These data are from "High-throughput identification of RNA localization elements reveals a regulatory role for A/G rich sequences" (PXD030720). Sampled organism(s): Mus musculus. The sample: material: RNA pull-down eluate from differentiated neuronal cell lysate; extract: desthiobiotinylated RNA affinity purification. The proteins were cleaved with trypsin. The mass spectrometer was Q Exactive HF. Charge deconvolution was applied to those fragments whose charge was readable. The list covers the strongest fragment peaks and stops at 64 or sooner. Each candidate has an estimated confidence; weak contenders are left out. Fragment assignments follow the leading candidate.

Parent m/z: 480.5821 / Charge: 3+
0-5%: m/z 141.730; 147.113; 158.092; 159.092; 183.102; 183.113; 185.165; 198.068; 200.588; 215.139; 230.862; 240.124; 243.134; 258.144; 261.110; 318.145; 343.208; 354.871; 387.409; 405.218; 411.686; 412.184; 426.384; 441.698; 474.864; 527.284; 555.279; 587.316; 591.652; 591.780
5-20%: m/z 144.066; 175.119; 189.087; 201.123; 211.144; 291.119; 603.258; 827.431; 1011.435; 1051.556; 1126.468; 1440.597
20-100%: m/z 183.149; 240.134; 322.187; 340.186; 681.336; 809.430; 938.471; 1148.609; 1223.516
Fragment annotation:
175.119: y1 +R
322.187: y2 +F
681.336: y5 +PFD
809.430: y6 +K
405.218: y6++
938.471: y7 +E
1051.556: y8 +L
1148.609: y9 +P
158.092: y1-NH3
183.149: int PL-CO
211.144: int PL
215.139: int LE-CO
240.134: int EK-H2O
243.134: int LE
258.144: int EK
318.145: int GYP
340.186: int PLE
Putative IDs:
1. AGYPLEKPFDFR (99%)
Modifications: none | Theoretical neutral mass: 1438.7245 Da | Precursor error: -0.0 ppm | Matched intensity: 72% | Cleavages seen: 7 of 11 | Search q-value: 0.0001 | Precursor neutral mass: 1438.724 Da